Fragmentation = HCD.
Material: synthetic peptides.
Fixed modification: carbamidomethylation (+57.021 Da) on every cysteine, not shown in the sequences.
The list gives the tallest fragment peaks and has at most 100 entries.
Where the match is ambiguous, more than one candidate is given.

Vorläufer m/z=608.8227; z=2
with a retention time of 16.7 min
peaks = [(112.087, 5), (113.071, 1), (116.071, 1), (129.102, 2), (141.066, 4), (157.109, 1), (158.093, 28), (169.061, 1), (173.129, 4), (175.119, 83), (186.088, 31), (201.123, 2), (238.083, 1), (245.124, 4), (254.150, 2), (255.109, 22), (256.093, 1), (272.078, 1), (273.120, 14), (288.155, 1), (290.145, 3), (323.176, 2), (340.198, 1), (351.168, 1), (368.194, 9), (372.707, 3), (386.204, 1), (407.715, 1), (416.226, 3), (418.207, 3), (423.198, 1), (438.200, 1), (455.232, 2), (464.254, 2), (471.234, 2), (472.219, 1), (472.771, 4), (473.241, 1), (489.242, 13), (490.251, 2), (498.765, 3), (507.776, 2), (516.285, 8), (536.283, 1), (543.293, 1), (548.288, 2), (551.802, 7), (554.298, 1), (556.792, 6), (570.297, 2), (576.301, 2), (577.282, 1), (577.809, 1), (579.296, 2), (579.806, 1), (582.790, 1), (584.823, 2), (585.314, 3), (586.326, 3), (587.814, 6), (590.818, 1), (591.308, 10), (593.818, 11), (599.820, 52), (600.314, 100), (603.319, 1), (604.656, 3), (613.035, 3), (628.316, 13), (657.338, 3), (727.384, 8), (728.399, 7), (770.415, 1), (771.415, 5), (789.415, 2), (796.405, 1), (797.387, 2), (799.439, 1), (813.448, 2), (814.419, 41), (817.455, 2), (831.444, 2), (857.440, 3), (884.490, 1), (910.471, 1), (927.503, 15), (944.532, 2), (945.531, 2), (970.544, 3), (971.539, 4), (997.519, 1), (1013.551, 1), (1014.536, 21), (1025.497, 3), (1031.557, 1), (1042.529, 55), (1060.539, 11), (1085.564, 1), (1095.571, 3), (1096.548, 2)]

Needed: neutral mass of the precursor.
By the relation M = (m/z − 1.00728) × 2, M is 1215.631 Da.

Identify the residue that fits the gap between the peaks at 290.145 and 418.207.
The match is glutamine (Q): gap 128.062, residue mass 128.059.

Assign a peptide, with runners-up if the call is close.
NASISVRAQDR
Conf.: very high
Lower-ranked matches: none

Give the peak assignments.
- 112.09: imm. R-NH3
- 157.11: y1-H2O
- 158.09: a2
- 169.06: b2-NH3
- 173.13: int SI-CO
- 175.12: y1
- 186.09: b2
- 201.12: int SI
- 245.12: a3
- 255.11: b3-H2O
- 256.09: b3-NH3
- 273.12: b3
- 288.16: int SIS
- 290.15: y2
- 323.18: y5^2
- 368.19: b4-H2O
- 372.71: y6^2
- 386.20: b4
- 407.72: y7-NH3^2
- 416.23: y7^2
- 418.21: y3
- 455.23: b5-H2O
- 464.25: b9^2
- 471.23: y4-H2O
- 472.22: y4-NH3
- 472.77: y8^2
- 473.24: b5
- 489.24: y4
- 507.78: y9-NH3^2
- 516.29: y9^2
- 543.29: y10-NH3^2
- 551.80: y10^2
- 554.30: b6-H2O
- 599.82: p-H2O^2
- 600.31: p-NH3^2
- 628.32: y5-NH3
- 727.38: y6-NH3
- 728.40: b7
- 799.44: b8
- 814.42: y7-NH3
- 831.44: y7
- 910.47: b9-NH3
- 927.50: b9
- 944.53: y8
- 945.53: y8 M+1
- 1013.55: y9-H2O
- 1014.54: y9-NH3
- 1025.50: b10-NH3
- 1031.56: y9
- 1042.53: b10
- 1085.56: y10-NH3

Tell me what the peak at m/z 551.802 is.
At m/z 551.802 the ion is y10^2, which denotes the last 10 residues (ASISVRAQDR), charge 2+.